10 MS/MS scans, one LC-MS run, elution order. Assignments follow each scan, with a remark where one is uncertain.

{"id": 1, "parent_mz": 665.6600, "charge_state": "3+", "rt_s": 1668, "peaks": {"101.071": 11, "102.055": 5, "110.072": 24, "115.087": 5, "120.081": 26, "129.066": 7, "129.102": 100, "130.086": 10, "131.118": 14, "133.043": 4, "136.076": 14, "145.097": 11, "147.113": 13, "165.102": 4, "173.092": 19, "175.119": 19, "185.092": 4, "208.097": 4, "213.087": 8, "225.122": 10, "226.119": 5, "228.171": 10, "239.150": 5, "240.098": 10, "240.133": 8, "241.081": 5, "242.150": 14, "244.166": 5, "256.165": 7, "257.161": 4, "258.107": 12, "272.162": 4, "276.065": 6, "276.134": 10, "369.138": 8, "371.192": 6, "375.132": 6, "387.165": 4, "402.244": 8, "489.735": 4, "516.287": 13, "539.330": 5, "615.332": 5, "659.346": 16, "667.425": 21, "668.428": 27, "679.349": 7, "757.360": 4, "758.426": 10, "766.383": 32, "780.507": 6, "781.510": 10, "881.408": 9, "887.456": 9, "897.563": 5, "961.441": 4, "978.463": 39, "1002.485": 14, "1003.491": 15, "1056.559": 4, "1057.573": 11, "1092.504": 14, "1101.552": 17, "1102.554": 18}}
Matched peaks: {"y1 +R": 175.119, "y4 +GAV": 402.244, "y5 +N": 516.287, "y6 +Y": 679.349, "y7 +S": 766.383, "y8 +D": 881.408, "y9 +P": 978.463, "y9++": 489.735, "y10 +N": 1092.504, "b2 +IQ": 242.150, "b3 +E": 371.192, "y2-NH3": 257.161, "y9-NH3": 961.441, "b2-NH3": 225.122, "imm. Q": 101.071, "imm. E": 102.055, "imm. F": 120.081, "imm. Y": 136.076}
Peptide call: IQEQFQKNPDSYNGAVR at M+1
Certainty: tentative
Other candidates: IQEQFQ[Deamidated]KNPDSYNGAVR [speculative]; IQEQ[Deamidated]FQKNPDSYNGAVR [speculative]

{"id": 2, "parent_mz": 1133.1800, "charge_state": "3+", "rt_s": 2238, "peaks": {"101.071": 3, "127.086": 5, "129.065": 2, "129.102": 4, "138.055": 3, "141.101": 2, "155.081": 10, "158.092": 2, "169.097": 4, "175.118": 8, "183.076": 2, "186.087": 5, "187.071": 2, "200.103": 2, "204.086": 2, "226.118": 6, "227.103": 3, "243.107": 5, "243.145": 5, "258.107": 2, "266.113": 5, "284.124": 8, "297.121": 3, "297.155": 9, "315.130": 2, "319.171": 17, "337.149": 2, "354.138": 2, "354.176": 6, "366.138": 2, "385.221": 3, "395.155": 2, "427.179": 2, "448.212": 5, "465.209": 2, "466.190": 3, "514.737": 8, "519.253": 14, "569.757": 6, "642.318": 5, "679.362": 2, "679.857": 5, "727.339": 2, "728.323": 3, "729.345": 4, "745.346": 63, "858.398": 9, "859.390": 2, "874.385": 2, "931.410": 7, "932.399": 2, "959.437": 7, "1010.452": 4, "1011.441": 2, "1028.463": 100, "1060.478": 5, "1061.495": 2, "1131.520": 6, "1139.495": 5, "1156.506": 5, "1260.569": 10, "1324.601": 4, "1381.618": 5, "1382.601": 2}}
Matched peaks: {"y1 +R": 175.118, "y3 +GS": 319.171, "y4 +E": 448.212, "y5 +A": 519.253, "y7 +PE": 745.346, "y8 +E": 874.385, "y9 +G": 931.410, "y10 +P": 1028.463, "y10++": 514.737, "y11 +Q": 1156.506, "y13 +PA": 1324.601, "y14 +G": 1381.618, "b3 +DIR": 385.221, "b5 +EQ": 642.318, "b6 +S": 729.345, "b7 +E": 858.398, "b8 +T": 959.437, "b9 +T": 1060.478, "b10 +A": 1131.520, "b11 +E": 1260.569, "y1-NH3": 158.092, "y7-H2O": 727.339, "y7-NH3": 728.323, "y10-H2O": 1010.452, "y10-NH3": 1011.441, "y11-NH3": 1139.495, "y11-H2O++": 569.757, "int(GP-CO)": 127.086, "int(PA-CO)": 141.101, "int(GP)": 155.081, "int(PA)": 169.097, "int(GQ)": 186.087, "int(EG)": 187.071, "int(QA)": 200.103, "int(QP)": 226.118, "int(EP)": 227.103, "int(GGQ)": 243.107, "int(EQ)": 258.107, "int(EGP-H2O)": 266.113, "int(EGP)": 284.124, "int(PAQ)": 297.155, "int(QEG)": 315.130, "int(GPAQ)": 354.176, "int(EPEA)": 427.179, "imm. Q": 101.071}
Peptide call: DIREQSETTAEGGQGQAQEGPAQPGEPEAEGSR at M+1
Certainty: good
Other candidates: n/a
Calculated monoisotopic mass: 3395.5098 Da

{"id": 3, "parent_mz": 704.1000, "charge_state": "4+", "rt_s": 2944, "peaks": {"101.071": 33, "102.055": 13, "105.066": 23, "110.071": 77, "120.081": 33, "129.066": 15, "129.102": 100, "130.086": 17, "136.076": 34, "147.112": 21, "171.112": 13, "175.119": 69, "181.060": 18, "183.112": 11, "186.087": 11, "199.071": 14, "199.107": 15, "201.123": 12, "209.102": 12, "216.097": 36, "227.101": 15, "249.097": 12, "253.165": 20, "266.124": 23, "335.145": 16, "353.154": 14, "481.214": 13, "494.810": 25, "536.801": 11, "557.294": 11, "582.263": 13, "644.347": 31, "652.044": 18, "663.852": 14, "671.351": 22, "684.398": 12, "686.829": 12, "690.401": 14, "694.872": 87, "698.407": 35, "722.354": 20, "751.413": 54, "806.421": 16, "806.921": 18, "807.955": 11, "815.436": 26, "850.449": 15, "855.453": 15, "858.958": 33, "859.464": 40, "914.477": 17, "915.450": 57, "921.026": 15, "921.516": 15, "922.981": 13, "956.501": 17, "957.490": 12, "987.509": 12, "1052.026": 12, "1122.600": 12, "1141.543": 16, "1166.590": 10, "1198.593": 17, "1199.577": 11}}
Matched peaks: {"y1 +R": 175.119, "y9++": 536.801, "y11++ +SQ": 644.347, "y12++ +T": 694.872, "y13++ +I": 751.413, "y14++ +Q": 815.436, "y15++ +S": 858.958, "y16++ +Q": 922.981, "y17++ +E": 987.509, "y18++ +E": 1052.026, "y20++ +TK": 1166.590, "b2 +SQ": 216.097, "b3 +H": 353.154, "b4 +Q": 481.214, "b5 +T": 582.263, "y4-NH3": 557.294, "y7-NH3": 855.453, "y8-NH3": 956.501, "y14-NH3++": 806.921, "y15-NH3++": 850.449, "y16-NH3++": 914.477, "b2-NH3": 199.071, "b3-H2O": 335.145, "int(IG)": 171.112, "int(VT-H2O)": 183.112, "int(GQ)": 186.087, "int(VT)": 201.123, "int(QH)": 266.124, "imm. Q": 101.071, "imm. E": 102.055, "imm. H": 110.071, "y15++ isotope": 859.464}
Peptide call: SQHQTKEEQSQITSQVTGQIGWRR at M+1
Certainty: good
Other candidates: n/a
Calculated monoisotopic mass: 2811.4012 Da

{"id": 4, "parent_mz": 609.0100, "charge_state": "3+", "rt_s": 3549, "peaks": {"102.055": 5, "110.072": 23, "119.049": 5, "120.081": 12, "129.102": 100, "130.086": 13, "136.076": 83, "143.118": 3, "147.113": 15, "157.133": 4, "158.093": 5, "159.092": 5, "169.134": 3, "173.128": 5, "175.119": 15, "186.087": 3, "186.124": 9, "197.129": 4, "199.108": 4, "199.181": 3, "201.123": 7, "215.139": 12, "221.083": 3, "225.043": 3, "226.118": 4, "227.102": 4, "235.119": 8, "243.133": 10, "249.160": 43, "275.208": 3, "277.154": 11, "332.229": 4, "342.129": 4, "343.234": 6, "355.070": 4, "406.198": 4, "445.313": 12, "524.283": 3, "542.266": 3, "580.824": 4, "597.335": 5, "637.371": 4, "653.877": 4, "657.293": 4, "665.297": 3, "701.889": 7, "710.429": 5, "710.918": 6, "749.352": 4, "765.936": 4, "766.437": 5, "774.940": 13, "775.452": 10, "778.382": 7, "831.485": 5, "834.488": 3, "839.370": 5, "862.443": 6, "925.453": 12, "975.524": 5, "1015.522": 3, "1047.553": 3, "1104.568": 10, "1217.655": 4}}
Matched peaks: {"y1 +K": 147.113, "y2 +K": 275.208, "y3 +G": 332.229, "y4 +L": 445.313, "y10++": 597.335, "y11++ +L": 653.877, "y13++ +EL": 774.940, "y14++ +L": 831.485, "b2 +YL": 277.154, "b3 +E": 406.198, "y1-H2O": 129.102, "y1-NH3": 130.086, "y13-H2O++": 765.936, "a2": 249.160, "imm. E": 102.055, "imm. Y": 136.076, "y13-H2O++ isotope": 766.437}
Peptide call: YLELLGYRKEDLGKK
Certainty: firm
Other candidates: n/a
Calculated monoisotopic mass: 1824.0145 Da

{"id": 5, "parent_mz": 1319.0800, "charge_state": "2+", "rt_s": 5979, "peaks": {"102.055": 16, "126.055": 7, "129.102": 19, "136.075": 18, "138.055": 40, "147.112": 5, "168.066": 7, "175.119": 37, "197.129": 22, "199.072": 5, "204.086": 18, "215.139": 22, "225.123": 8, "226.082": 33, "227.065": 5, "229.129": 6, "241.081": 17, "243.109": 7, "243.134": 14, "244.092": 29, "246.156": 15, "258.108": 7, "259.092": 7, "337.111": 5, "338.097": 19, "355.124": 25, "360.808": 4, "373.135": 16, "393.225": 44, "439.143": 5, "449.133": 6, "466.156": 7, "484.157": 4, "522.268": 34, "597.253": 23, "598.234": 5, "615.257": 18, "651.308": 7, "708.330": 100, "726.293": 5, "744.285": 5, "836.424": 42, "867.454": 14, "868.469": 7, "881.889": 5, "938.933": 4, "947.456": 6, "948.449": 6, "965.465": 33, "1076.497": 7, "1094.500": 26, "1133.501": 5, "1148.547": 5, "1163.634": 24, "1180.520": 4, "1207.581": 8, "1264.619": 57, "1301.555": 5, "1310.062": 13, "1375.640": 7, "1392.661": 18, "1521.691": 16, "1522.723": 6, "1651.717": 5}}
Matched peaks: {"y1 +R": 175.119, "y2 +A": 246.156, "y3 +F": 393.225, "y4 +E": 522.268, "y5 +E": 651.308, "y6 +G": 708.330, "y7 +K": 836.424, "y8 +E": 965.465, "y9 +E": 1094.500, "y10 +L": 1207.581, "y11 +G": 1264.619, "y12 +Q": 1392.661, "y13 +E": 1521.691, "y19++": 1133.501, "b2 +EL": 243.134, "b5 +ENE": 615.257, "y2-NH3": 229.129, "y8-H2O": 947.456, "y8-NH3": 948.449, "y9-H2O": 1076.497, "y12-NH3": 1375.640, "y15-NH3++": 881.889, "b2-H2O": 225.123, "b5-H2O": 597.253, "b5-NH3": 598.234, "b6-H2O": 726.293, "a1": 102.055, "a2": 215.139, "parent-H2O++": 1310.062, "int(EN-H2O)": 226.082, "int(EE-H2O)": 241.081, "int(EN)": 244.092, "int(EQ)": 258.108, "int(EE)": 259.092, "int(ENE-H2O)": 355.124, "int(ENE)": 373.135}
Peptide call: ELENEENQ[Deamidated]EEQGLEEKGEEFAR
Certainty: tentative
Other candidates: ELENEEN[Deamidated]QEEQGLEEKGEEFAR [tentative]; ELENEENQEEQGLEEKGEEFAR at M+1 [speculative]

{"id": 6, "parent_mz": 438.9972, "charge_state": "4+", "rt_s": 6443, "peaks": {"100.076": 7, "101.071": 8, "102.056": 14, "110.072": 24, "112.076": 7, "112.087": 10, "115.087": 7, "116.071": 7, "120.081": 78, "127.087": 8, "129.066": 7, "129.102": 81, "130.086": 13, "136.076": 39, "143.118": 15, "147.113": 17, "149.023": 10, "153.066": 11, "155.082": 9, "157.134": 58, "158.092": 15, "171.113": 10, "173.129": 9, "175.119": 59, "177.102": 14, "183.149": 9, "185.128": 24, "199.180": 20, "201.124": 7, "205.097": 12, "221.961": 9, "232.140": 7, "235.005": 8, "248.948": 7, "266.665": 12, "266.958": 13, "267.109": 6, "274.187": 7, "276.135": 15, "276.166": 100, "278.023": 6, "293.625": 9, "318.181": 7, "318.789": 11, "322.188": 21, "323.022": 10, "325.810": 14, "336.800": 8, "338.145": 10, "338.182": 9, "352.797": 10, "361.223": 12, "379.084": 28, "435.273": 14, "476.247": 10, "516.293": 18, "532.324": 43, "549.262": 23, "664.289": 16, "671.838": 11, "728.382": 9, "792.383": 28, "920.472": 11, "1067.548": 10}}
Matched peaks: {"y1 +R": 175.119, "y2 +T": 276.166, "y5 +TGD": 549.262, "y6 +D": 664.289, "y7 +K": 792.383, "y8 +K": 920.472, "y9 +F": 1067.548, "y12++ +GFA": 671.838, "y13++ +L": 728.382, "b2 +IA": 185.128, "y1-NH3": 158.092, "a2": 157.134, "int(GFA)": 276.135, "int(LGF)": 318.181, "imm. R-NH3": 112.087, "imm. F": 120.081}
Peptide call: IAILGFAFKKDTGDTR
Certainty: firm
Other candidates: n/a
Calculated monoisotopic mass: 1751.9570 Da

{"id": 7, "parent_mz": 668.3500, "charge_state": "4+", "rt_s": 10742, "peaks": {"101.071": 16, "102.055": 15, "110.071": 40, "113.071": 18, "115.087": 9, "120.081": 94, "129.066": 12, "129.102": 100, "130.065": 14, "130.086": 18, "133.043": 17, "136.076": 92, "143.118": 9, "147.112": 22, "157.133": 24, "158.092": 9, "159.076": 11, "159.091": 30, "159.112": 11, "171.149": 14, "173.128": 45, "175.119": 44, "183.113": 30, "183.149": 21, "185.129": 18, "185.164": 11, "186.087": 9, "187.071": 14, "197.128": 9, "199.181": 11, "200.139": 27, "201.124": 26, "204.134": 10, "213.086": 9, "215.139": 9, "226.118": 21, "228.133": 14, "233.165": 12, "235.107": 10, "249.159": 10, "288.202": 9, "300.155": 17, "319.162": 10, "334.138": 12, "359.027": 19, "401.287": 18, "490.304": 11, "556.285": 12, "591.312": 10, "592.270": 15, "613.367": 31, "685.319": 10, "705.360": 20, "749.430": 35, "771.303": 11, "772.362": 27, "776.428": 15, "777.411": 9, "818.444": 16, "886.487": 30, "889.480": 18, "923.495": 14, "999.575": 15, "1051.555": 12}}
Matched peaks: {"y1 +R": 175.119, "y2 +L": 288.202, "y6": 749.430, "y7 +H": 886.487, "y8 +L": 999.575, "b2 +QV": 228.133, "y1-NH3": 158.092, "b7-H2O": 771.303, "a1": 101.071, "a2": 200.139, "imm. E": 102.055, "imm. H": 110.071, "imm. F": 120.081, "imm. C(cam)": 133.043}
Peptide call: QVC[Carbamidomethyl]SGEQLANLDKNILHSFVQLR at M+1
Certainty: fair
Other candidates: QVC[Carbamidomethyl]SGEQLAN[Deamidated]LDKNILHSFVQLR [speculative]; QVC[Carbamidomethyl]SGEQLANLDKN[Deamidated]ILHSFVQLR [speculative]

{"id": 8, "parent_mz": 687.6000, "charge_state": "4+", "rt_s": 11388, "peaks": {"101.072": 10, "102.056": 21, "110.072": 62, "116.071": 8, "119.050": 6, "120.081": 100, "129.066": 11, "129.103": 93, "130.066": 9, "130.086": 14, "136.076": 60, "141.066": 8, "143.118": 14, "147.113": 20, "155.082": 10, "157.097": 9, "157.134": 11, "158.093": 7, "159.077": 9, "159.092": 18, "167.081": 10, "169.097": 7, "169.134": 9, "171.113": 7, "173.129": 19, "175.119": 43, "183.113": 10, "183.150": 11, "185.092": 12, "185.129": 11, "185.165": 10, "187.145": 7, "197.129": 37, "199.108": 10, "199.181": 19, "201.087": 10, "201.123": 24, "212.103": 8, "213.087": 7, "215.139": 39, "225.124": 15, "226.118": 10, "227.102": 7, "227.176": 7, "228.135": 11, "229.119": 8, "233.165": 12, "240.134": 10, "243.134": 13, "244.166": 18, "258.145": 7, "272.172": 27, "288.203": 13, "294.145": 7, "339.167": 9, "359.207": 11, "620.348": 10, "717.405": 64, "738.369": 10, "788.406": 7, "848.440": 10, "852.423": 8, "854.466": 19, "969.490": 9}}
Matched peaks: {"y1 +R": 175.119, "y2 +I": 288.203, "y5 +GFQ": 620.348, "y6 +P": 717.405, "y6++": 359.207, "y7 +H": 854.466, "y8 +D": 969.490, "y12++": 738.369, "y14++ +EV": 852.423, "b2 +EL": 243.134, "y1-NH3": 158.093, "b2-H2O": 225.124, "b3-H2O": 339.167, "a1": 102.056, "a2": 215.139, "int(PG)": 155.082, "int(PS-CO)": 157.097, "int(PS-H2O)": 167.081, "int(SL-CO)": 173.129, "int(SL-H2O)": 183.113, "int(PS)": 185.092, "int(SL)": 201.123, "int(NP)": 212.103, "int(LN)": 228.135, "int(EV)": 229.119, "int(KE-H2O)": 240.134, "int(KE)": 258.145, "imm. Q": 101.072, "imm. H": 110.072, "imm. F": 120.081, "imm. Y": 136.076}
Peptide call: ELNPSLNFKEVTYELDHPGFQIR at M+1
Certainty: tentative
Other candidates: ELNPSLN[Deamidated]FKEVTYELDHPGFQIR [speculative]

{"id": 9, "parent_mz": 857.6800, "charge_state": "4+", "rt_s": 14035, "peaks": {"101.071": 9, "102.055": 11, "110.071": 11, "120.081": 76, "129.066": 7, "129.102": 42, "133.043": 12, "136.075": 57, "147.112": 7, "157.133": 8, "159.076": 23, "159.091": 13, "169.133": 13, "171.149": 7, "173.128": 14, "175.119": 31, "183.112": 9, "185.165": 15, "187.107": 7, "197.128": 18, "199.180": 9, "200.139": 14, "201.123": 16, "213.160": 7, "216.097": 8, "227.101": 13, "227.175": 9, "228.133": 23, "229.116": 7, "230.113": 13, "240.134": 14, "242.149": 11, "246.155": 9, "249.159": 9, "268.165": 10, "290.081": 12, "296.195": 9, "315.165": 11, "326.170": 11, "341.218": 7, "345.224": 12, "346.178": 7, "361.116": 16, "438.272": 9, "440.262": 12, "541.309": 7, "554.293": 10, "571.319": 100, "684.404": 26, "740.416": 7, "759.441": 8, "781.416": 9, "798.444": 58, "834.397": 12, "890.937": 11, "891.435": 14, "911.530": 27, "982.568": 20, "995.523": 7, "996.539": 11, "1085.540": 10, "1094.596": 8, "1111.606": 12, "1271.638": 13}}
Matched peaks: {"y1 +R": 175.119, "y2 +A": 246.155, "y3 +V": 345.224, "y5 +PE": 571.319, "y6 +L": 684.404, "y7 +N": 798.444, "y8 +L": 911.530, "y9 +A": 982.568, "y10 +E": 1111.606, "y11 +C[Carbamidomethyl]": 1271.638, "b2 +AS": 159.076, "b4 +VG": 315.165, "b16++": 834.397, "b17++ +L": 890.937, "y5-NH3": 554.293, "y7-NH3": 781.416, "b3-H2O": 240.134, "int(VL-CO)": 185.165, "int(SV)": 187.107, "int(LN-CO)": 200.139, "int(EV-CO)": 201.123, "int(VL)": 213.160, "int(PE)": 227.101, "int(LN)": 228.133, "int(EV)": 229.116, "int(C[Carbamidomethyl]E)": 290.081, "int(PEV)": 326.170, "int(LNL)": 341.218, "int(C[Carbamidomethyl]EA)": 361.116, "int(LNLP)": 438.272, "imm. Q": 101.071, "imm. E": 102.055, "imm. F": 120.081, "imm. C(cam)": 133.043, "imm. Y": 136.075, "b17++ isotope": 891.435}
Peptide call: ASVGFGGSC[Carbamidomethyl]FQKDVLNLVYLC[Carbamidomethyl]EALNLPEVAR at M+1
Certainty: speculative
Other candidates: ASVGFGGSC[Carbamidomethyl]FQKDVLN[Deamidated]LVYLC[Carbamidomethyl]EALNLPEVAR [speculative]; ASVGFGGSC[Carbamidomethyl]FQ[Deamidated]KDVLNLVYLC[Carbamidomethyl]EALNLPEVAR [speculative]

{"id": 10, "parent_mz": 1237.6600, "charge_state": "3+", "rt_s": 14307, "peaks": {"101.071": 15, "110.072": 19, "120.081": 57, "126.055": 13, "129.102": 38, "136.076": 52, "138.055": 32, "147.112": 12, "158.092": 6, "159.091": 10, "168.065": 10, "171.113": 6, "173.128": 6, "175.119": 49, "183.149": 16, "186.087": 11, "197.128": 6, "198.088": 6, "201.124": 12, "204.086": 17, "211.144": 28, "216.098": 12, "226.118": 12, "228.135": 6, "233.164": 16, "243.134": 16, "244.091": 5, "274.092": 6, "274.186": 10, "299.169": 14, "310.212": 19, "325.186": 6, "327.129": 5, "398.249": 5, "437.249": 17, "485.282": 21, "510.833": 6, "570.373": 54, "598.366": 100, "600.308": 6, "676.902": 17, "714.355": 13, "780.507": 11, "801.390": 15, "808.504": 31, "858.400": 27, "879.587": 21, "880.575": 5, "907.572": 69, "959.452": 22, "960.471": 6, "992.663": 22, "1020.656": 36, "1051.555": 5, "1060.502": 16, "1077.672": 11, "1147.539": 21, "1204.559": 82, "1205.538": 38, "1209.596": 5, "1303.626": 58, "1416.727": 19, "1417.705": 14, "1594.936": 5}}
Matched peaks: {"y1 +R": 175.119, "y2 +V": 274.186, "y3 +Y": 437.249, "y4 +Y": 600.308, "y5 +N": 714.355, "y6 +S": 801.390, "y7 +G": 858.400, "y8 +T": 959.452, "y9 +T": 1060.502, "y10 +S": 1147.539, "y11 +G": 1204.559, "y12 +V": 1303.626, "y13 +I": 1416.727, "b3 +RIQ": 398.249, "b4 +S": 485.282, "b5 +I": 598.366, "b7 +PL": 808.504, "b8 +V": 907.572, "b9 +I": 1020.656, "b9++": 510.833, "b10 +G": 1077.672, "b12++ +QF": 676.902, "b14 +LE": 1594.936, "y1-NH3": 158.092, "a5": 570.373, "a7": 780.507, "a9": 992.663, "int(IG)": 171.113, "int(SI-CO)": 173.128, "int(IP-CO)": 183.149, "int(GQ)": 186.087, "int(QS-H2O)": 198.088, "int(SI)": 201.124, "int(IP)": 211.144, "int(QS)": 216.098, "int(LE)": 243.134, "int(DQ)": 244.091, "int(IGQ)": 299.169, "int(PLV)": 310.212, "imm. Q": 101.071, "imm. F": 120.081, "imm. Y": 136.076}
Peptide call: RIQSIPLVIGQFLEAVDQNTAIVGSTTGSNYYVR at M+1
Certainty: good
Other candidates: n/a
Calculated monoisotopic mass: 3708.9475 Da

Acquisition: organism=Homo sapiens. Proteins were proteolysed with trypsin. Tandem mass spectra were obtained by HCD.